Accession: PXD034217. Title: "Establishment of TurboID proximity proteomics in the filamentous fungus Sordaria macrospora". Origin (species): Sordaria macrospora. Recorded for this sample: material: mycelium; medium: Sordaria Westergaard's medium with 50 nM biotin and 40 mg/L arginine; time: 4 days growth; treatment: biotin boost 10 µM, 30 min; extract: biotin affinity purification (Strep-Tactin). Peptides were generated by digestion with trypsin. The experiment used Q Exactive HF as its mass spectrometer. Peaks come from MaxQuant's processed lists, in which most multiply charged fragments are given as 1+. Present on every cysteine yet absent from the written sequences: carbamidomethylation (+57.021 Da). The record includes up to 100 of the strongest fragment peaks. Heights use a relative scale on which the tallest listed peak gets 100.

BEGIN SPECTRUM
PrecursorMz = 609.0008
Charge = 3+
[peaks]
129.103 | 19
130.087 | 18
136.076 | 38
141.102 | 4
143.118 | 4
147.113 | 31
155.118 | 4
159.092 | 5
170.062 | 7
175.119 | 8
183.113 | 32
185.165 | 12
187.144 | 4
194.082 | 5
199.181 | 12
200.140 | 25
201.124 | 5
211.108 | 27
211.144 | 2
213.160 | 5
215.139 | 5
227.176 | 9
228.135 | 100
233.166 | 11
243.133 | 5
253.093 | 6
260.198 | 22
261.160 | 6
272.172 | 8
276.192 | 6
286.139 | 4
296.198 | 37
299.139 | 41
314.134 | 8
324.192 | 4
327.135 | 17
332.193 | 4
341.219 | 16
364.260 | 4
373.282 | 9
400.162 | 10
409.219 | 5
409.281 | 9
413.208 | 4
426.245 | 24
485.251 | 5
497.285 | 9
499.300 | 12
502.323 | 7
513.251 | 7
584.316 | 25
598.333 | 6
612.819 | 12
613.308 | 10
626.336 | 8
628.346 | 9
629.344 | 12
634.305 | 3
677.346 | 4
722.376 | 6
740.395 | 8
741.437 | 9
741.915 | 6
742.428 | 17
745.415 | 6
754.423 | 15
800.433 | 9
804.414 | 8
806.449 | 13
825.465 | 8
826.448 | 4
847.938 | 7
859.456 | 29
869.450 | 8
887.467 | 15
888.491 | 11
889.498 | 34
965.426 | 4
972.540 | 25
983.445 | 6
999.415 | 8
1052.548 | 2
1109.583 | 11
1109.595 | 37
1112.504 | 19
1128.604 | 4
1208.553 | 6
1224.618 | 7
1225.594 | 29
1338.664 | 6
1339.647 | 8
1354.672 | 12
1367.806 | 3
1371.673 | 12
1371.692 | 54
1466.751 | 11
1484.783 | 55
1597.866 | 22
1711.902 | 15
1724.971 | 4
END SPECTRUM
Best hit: LNILFDHLNNEELIK (prob. 99%)
Mods: none | Mass error: +1.3 ppm | Bonds covered: 13 of 14 | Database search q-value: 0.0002 | From protein: Protein transport protein SEC31 (SMACR_06728, A0A8S8ZL78)
Peak assignments: y1 (147.113) | y2 (260.198) | y3 (373.282) | y3^2+ (187.144) | y4 (502.323) | y6 (745.415) | y7 (859.456) | y8 (972.540) | y9 (1109.595) | y10 (1224.618) | y10^2+ (612.819) | y11 (1371.692) | y12 (1484.783) | y13 (1597.866) | y14 (1711.902) | b2 (228.135) | b3 (341.219) | y1-H2O (129.103) | y1-NH3 (130.087) | y11-NH3 (1354.672) | y11-H2O^2+ (677.346) | y12-H2O (1466.751) | y14-NH3^2+ (847.938) | b2-NH3 (211.108) | b3-NH3 (324.192) | a2 (200.140) | IL-CO internal (199.181) | EL-CO internal (215.139) | IL internal (227.176) | LF-CO internal (233.166) | EL internal (243.133) | DH internal (253.093) | LF internal (261.160) | FDH internal (400.162) | LFDH internal (513.251)